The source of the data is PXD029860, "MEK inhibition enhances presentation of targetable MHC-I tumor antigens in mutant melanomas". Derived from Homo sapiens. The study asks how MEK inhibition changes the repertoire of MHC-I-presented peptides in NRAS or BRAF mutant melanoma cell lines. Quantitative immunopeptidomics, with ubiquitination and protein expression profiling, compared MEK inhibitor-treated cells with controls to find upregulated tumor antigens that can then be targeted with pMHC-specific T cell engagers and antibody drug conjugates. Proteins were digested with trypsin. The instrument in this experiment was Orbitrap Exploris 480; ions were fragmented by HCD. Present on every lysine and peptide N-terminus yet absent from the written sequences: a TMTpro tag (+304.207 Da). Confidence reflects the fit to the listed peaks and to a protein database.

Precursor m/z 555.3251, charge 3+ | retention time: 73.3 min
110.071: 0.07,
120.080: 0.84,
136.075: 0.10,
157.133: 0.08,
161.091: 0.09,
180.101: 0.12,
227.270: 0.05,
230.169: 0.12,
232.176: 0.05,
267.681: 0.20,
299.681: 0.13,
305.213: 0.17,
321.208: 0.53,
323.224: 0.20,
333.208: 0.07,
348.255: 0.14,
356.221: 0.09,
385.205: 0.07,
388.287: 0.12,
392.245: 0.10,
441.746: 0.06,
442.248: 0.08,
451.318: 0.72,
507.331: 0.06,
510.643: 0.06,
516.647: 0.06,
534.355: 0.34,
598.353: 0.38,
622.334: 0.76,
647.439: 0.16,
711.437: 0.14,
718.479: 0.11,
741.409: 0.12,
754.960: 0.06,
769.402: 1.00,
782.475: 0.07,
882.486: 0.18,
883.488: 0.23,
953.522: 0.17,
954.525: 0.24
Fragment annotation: 120.080 -> immonium F | 267.681 -> y2-CH4SO++ | 299.681 -> y2++ | 305.213 -> cleaved tag | 356.221 -> y3++ | 392.245 -> b1 | 451.318 -> y1 | 534.355 -> y2-CH4SO | 598.353 -> y2 | 622.334 -> b3 | 647.439 -> y3-CH4SO | 711.437 -> y3 | 718.479 -> y4-CH4SO | 741.409 -> a4 | 769.402 -> b4 | 782.475 -> y4 | 882.486 -> b5 | 953.522 -> b6
Best match: STEFLALM[+15.9949]K (99%)
Chemical formula: C63[13C]14H128N12[15N]4O21S | Matched intensity: 68% | Bond coverage: 7 of 8 | Source protein: Cytoplasmic dynein 1 heavy chain 1 (DYNC1H1, Q14204) | Position in protein: 1572-1580 | Precursor neutral mass: 1662.953 Da | Cleavage: one end was not made by the enzyme | Residues the ladder does not order: T2-E3